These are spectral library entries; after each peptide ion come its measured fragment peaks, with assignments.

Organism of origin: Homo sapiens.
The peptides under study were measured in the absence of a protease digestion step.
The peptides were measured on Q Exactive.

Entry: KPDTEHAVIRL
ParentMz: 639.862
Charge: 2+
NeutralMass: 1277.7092
productMz: [226.155, 341.182, 571.392, 582.843, 708.448, 837.495, 938.542, 1036.541, 1037.537, 1053.568, 1121.661, 1132.606, 1147.625, 1150.620, 1165.633, 1213.674, 1260.694, 1278.717, 1797.839]
relInt: [0.020, 0.014, 0.018, 0.010, 0.044, 0.014, 0.066, 0.016, 0.018, 0.094, 0.012, 0.014, 0.033, 0.291, 0.079, 0.038, 0.162, 1.000, 0.011]
assignment: ["b2", "b3", "y5", null, "y6", "y7", "y8", "y9-17", "y9-17 iso1", "y9", null, "y10-18", "b10", "y10", null, null, null, "precursor", null]
Estimated confidence: secure

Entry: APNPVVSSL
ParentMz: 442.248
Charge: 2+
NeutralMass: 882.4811
productMz: [120.081, 129.066, 132.102, 141.102, 147.076, 160.097, 169.097, 169.134, 173.128, 175.071, 187.144, 197.128, 201.123, 212.103, 219.134, 229.155, 245.185, 270.145, 283.140, 283.173, 288.156, 296.196, 304.653, 306.167, 309.156, 311.169, 362.249, 363.165, 365.219, 376.653, 380.232, 388.718, 391.200, 408.222, 423.208, 451.267, 462.232, 479.260, 507.295, 525.315, 548.281, 550.333, 561.303, 578.327, 590.852, 600.333, 610.404, 638.399, 647.349, 655.392, 656.353, 668.390, 723.487, 741.444, 751.480, 752.494, 753.483, 768.455, 769.486, 782.473, 784.330, 799.397, 827.399, 883.390]
relInt: [0.029, 0.030, 0.465, 0.050, 0.026, 0.033, 0.064, 0.028, 0.053, 0.082, 0.039, 0.052, 0.069, 0.093, 0.222, 0.032, 0.063, 0.059, 0.057, 0.025, 0.033, 0.054, 0.028, 0.039, 0.033, 0.027, 0.089, 0.035, 0.036, 0.041, 0.026, 0.032, 0.032, 0.111, 0.035, 0.101, 0.025, 0.243, 0.088, 0.178, 0.035, 0.054, 0.025, 0.124, 0.039, 0.027, 0.390, 1.000, 0.128, 0.031, 0.035, 0.025, 0.275, 0.069, 0.392, 0.136, 0.025, 0.026, 0.205, 0.060, 0.276, 0.059, 0.118, 0.193]
assignment: [null, null, "y1", "a2", null, null, "b2", null, null, null, null, null, "y2-18", null, "y2", null, null, null, "b3", null, "y3-18", "internal-PVV", null, "y3", "internal-PNP", "internal-NPV", null, "b4-17", null, null, null, null, null, "internal-PNPV", null, "a5", "b5-17", "b5", "internal-PNPVV", null, null, "a6", "b6-17", "b6", null, null, null, null, "b7-18", null, null, null, null, null, null, null, null, null, null, null, null, null, null, null]
Estimated confidence: secure